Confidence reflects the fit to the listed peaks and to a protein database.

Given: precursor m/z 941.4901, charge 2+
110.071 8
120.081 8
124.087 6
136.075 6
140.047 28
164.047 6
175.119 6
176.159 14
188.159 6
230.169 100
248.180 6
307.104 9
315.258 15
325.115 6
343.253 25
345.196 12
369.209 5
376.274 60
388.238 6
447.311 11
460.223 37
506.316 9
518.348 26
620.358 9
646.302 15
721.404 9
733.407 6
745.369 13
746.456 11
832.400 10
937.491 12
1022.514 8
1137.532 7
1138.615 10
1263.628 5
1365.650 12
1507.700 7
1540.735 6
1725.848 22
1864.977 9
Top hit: [TMT6plex]-DDWVSIGFNQDK[TMT6plex]
Estimated confidence: 0.99
Other contenders: none found
Formula: C79[13C]8H130N18[15N]2O26
Error: -0.9 ppm
Share of listed intensity explained: 48%
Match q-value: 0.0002
Source protein: DOMON domain-containing protein (NEMVEDRAFT_v1g203479, A7RX71)
Protein positions: 69-80
Residues the ladder does not order: G7-F8, Q10-D11
Fragment assignments: [(120.081, "imm. F"), (230.169, "tag ion"), (345.196, "b1+"), (376.274, "y1+"), (460.223, "b2+"), (646.302, "b3+"), (733.407, "y4+"), (745.369, "b4+"), (832.400, "b5+"), (937.491, "y6+"), (1263.628, "b9+")]

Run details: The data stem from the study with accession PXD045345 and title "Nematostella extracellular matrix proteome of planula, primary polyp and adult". The analysed material came from Nematostella vectensis. Peptides were produced with trypsin as the protease. Acquisition was done on Q Exactive.